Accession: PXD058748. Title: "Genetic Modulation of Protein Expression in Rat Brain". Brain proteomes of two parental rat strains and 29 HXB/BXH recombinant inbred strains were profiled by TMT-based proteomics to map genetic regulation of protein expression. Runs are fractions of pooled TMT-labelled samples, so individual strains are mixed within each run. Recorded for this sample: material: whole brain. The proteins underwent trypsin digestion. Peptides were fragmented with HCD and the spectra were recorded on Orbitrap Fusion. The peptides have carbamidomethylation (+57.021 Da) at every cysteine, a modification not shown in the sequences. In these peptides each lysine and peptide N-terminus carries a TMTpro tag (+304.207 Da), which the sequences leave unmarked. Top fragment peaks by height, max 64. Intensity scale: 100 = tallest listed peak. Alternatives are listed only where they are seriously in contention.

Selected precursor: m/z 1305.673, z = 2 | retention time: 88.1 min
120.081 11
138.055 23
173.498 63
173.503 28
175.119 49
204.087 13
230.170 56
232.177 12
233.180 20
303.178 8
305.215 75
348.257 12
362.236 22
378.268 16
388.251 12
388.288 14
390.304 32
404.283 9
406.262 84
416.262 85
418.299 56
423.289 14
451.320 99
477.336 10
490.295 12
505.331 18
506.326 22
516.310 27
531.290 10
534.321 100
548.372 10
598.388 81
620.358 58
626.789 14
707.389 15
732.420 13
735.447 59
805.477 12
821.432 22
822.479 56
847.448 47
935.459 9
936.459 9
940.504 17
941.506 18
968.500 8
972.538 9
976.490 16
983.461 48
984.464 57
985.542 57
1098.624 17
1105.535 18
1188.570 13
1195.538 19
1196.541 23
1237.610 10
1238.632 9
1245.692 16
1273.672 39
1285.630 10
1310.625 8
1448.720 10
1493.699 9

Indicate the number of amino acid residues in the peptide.
Residue count: 16.

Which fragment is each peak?
120.081  immonium F
305.215  whole tag
378.268  a1+
406.262  b1+
451.320  y1+
506.326  a2+
516.310  b2-H2O+
534.321  b2+
598.388  y2+
732.420  b4+
735.447  y3+
822.479  y4+
847.448  b5+
976.490  b6+
985.542  y5+
1098.624  y6+
1105.535  b7+
1188.570  b8-CH4SO+
1245.692  y7+
1273.672  precursor-CH4SO++
1448.720  b10-CH4SO+

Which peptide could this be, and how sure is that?
TQPTDEEM(ox)LFIYSHFK (confidence 99%)

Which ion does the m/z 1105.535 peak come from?
The signal at m/z 1105.535 corresponds to b7+, namely the first 7 residues (TQPTDEE), charge 1+.

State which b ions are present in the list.
b1, b2, b4, b5, b6 and b7.

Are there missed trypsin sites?
Zero missed sites.

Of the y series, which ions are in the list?
y1, y2, y3, y4, y5, y6 and y7.